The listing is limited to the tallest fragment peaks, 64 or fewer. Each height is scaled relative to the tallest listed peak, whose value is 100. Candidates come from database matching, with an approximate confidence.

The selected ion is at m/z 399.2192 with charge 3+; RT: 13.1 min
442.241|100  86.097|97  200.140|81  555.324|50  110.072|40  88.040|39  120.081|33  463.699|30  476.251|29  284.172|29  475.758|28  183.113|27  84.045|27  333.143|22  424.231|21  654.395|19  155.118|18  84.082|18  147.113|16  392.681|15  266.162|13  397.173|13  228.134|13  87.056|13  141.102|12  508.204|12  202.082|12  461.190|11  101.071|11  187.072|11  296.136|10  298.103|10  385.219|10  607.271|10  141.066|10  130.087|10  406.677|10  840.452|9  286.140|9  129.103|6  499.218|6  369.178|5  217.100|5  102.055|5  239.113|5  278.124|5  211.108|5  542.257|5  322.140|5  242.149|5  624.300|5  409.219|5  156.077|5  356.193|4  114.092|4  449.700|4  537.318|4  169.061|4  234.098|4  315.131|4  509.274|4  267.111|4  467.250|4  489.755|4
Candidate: NLQGEVIGTHK
Match confidence: 0.99
Not ruled out: none close
PTMs: none | Formula: C51H86N16O17 | Calculated monoisotopic mass: 1194.6357 Da | Precursor mass error: +0.1 ppm | Cleavages seen: 8 of 10 | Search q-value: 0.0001 | Neutral mass: 1194.636 Da
Peak assignments: 147.113 y1 | 284.172 y2 | 385.219 y3 | 442.241 y4 | 555.324 y5 | 654.395 y6 | 840.452 y8 | 228.134 b2 | 356.193 b3 | 542.257 b5 | 129.103 y1-H2O | 130.087 y1-NH3 | 266.162 y2-H2O | 424.231 y4-H2O | 537.318 y5-H2O | 475.758 y9-H2O++ | 476.251 y9-NH3++ | 211.108 b2-NH3 | 624.300 b6-NH3 | 87.056 a1 | 200.140 a2 | 169.061 internal GE-H2O | 187.072 internal GE | 239.113 internal TH | 242.149 internal LQ | 278.124 internal GTH-H2O | 286.140 internal GEV | 296.136 internal GTH | 315.131 internal QGE | 409.219 internal IGTH | 84.045 imm(E-H2O) | 84.082 imm(K-NH3) | 86.097 imm(L/I) | 101.071 imm(Q) | 102.055 imm(E) | 110.072 imm(H)

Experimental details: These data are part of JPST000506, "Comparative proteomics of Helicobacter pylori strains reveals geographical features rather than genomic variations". The digestion used trypsin.